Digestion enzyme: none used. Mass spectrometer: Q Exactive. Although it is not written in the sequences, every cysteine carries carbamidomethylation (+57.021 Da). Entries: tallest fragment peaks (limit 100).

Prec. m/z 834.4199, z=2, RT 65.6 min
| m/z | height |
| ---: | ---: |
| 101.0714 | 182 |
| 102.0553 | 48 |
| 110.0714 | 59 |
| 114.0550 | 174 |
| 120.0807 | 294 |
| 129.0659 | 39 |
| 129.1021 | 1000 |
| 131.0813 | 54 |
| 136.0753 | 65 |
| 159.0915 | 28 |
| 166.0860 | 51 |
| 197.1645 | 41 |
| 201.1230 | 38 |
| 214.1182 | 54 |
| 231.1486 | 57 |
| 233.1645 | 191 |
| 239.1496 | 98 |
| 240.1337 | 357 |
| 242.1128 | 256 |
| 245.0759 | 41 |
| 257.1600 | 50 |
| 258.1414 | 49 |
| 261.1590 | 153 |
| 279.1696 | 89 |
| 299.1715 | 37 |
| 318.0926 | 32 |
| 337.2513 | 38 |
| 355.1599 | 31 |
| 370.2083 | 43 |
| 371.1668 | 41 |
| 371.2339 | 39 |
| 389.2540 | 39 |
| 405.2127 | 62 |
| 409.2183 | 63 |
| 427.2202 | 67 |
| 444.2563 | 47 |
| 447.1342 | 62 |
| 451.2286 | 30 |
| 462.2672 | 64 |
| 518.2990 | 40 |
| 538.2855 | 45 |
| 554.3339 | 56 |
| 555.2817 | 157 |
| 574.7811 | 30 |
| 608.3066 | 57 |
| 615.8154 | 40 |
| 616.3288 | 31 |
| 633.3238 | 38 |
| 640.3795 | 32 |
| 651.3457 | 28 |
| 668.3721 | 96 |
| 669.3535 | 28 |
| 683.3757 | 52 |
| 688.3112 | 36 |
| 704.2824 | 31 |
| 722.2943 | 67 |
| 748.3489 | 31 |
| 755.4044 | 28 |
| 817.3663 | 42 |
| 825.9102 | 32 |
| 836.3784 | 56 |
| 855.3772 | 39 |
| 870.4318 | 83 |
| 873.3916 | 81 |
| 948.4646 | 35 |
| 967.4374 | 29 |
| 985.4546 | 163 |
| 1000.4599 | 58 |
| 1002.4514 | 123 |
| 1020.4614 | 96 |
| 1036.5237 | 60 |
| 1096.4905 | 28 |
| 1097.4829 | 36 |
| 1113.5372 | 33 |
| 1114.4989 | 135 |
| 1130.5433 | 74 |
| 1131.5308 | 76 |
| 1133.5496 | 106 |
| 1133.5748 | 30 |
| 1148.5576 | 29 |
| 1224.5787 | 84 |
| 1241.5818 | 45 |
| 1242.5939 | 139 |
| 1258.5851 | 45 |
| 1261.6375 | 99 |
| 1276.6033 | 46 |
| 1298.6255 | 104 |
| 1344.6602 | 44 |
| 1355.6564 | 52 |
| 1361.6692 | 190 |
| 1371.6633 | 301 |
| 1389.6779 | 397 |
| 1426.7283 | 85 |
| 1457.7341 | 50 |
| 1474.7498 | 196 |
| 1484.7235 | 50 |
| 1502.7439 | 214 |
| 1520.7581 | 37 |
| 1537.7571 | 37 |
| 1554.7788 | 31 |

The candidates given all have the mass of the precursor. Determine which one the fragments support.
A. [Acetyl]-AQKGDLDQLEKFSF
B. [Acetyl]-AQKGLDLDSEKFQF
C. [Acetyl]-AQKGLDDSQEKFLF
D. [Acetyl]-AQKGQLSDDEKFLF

D ([Acetyl]-AQKGQLSDDEKFLF). The b and y ions that match come to 9 for A, 9 for B, 16 for C and 19 for D.

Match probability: 99%
Peak assignments: [(166.0860, "y1+"), (279.1696, "y2+"), (554.3339, "y4+"), (683.3757, "y5+"), (1000.4599, "y8+"), (1113.5372, "y9+"), (1298.6255, "y11+"), (1426.7283, "y12+"), (1554.7788, "y13+"), (114.0550, "b1+"), (242.1128, "b2+"), (370.2083, "b3+"), (668.3721, "b6+"), (755.4044, "b7+"), (870.4318, "b8+"), (985.4546, "b9+"), (1114.4989, "b10+"), (1242.5939, "b11+"), (1502.7439, "b13+"), (261.1590, "y2-H2O+"), (1537.7571, "y13-NH3+"), (409.2183, "b4-H2O+"), (651.3457, "b6-NH3+"), (1096.4905, "b10-H2O+"), (1097.4829, "b10-NH3+"), (1224.5787, "b11-H2O+"), (1371.6633, "b12-H2O+"), (1484.7235, "b13-H2O+"), (214.1182, "a2+"), (640.3795, "a6+"), (1474.7498, "a13+"), (825.9102, "parent-NH3++"), (201.1230, "int(LS)"), (245.0759, "int(DE)"), (257.1600, "int(QK)"), (299.1715, "int(GQL)"), (318.0926, "int(SDD)"), (389.2540, "int(KFL)"), (405.2127, "int(EKF)"), (447.1342, "int(SDDE)"), (518.2990, "int(EKFL)"), (101.0714, "immonium Q"), (102.0553, "immonium E"), (120.0807, "immonium F")]